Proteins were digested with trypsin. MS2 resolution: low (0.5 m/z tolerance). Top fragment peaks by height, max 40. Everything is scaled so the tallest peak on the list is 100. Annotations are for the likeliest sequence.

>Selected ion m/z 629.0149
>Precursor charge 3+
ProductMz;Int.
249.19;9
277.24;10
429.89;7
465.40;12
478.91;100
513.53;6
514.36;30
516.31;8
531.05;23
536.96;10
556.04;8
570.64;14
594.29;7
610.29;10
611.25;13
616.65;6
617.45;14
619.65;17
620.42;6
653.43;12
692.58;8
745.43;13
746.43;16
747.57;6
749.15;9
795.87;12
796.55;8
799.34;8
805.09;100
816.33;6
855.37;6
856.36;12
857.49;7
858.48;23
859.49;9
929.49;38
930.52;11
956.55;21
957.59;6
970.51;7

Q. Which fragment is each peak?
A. y4 at 516.31, y5 +T at 617.45, y6 +E at 746.43, y7 +I at 859.49, y8 +P at 956.55, y8++ at 478.91, y9++ +A at 514.36, y14++ at 805.09, b2 +YI at 277.24, b6 at 745.43, b7 +L at 858.48, b8 +A at 929.49, b8++ at 465.40, b15++ at 856.36, a2 at 249.19, b10++ or y10++ at 570.64, b8 isotope at 930.52, y8 isotope at 957.59

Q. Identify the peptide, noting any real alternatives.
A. YIPEEILAPIETDLIR (prob. 0.99)